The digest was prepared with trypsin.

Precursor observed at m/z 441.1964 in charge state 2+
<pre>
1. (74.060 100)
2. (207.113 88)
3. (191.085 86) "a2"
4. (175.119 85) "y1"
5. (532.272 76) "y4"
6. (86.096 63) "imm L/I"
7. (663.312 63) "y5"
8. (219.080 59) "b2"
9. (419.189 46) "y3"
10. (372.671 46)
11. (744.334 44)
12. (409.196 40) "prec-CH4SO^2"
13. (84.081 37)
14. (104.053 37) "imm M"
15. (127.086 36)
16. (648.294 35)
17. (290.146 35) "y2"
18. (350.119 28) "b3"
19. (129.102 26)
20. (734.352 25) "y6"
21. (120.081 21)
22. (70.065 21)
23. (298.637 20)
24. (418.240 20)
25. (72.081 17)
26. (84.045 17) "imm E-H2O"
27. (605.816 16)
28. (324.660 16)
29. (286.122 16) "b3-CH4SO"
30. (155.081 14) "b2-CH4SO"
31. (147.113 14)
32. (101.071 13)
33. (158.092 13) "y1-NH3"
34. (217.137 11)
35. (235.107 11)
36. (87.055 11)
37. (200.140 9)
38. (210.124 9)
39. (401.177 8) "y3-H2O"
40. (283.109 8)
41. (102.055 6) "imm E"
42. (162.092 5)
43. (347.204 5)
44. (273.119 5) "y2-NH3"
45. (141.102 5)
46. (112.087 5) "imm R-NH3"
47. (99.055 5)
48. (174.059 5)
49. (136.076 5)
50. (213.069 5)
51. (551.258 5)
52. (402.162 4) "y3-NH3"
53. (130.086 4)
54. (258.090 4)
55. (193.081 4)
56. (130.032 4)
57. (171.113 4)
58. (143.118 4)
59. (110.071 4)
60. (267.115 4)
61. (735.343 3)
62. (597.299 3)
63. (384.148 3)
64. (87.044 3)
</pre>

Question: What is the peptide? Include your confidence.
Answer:
- M(ox)AMIEDR - 99%

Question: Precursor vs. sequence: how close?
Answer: Compared with the calculated m/z (441.1964), the error amounts to 0.0 ppm.